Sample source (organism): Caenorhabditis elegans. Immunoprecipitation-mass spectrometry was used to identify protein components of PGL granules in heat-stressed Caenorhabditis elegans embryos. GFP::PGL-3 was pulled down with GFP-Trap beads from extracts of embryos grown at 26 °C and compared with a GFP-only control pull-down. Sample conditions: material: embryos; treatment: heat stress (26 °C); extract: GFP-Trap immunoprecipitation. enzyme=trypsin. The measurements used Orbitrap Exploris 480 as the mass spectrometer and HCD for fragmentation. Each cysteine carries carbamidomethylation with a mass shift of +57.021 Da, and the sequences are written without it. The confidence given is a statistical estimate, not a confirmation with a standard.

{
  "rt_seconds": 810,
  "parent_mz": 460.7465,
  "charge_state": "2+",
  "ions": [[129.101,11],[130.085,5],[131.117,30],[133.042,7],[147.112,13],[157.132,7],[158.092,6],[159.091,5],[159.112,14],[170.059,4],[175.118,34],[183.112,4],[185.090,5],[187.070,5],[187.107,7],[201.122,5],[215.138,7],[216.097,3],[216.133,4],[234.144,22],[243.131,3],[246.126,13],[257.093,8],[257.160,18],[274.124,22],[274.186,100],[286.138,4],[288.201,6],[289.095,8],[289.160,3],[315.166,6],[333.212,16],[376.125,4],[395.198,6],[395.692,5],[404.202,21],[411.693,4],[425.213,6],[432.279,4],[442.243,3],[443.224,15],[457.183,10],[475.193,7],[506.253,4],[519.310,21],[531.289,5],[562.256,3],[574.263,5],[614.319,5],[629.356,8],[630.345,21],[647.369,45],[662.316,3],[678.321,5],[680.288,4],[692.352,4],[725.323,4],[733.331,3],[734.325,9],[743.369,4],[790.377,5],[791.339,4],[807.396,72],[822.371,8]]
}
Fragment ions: 807.396 = y7; 647.369 = y6; 274.124 = b2; 234.144 = y2; 404.202 = y7²⁺; 630.345 = y6-NH3; 519.310 = y5; 333.212 = y3; 159.112 = SV-CO internal; 147.112 = y1; 246.126 = a2; 129.101 = y1-H2O; 289.095 = CQ internal; 629.356 = y6-H2O; 475.193 = CQSV internal; 187.107 = SV internal; 133.042 = immonium C(cam); 395.198 = y7-H2O²⁺; 315.166 = QSV internal; 130.085 = y1-NH3; 790.377 = y7-NH3; 395.692 = y7-NH3²⁺; 376.125 = CQS internal; 432.279 = y4; 216.133 = y2-H2O; 216.097 = QS internal
Best hit: ICQSVVSK - confident, 99%
Modified residues: only the fixed ones | Chemical formula: C38H69N11O13S | Calculated monoisotopic mass: 919.4797 Da | Precursor mass error: -1.4 ppm | Share of listed intensity explained: 50% | Cleavages seen: 7 of 7 | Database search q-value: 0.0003 | Protein match: SRP54-type proteins GTP-binding domain-containing protein (CELE_F38A1.8, G4RYA5) | Position in protein: 356-363 | Protein's organism: Caenorhabditis elegans | Residues the ladder does not order: none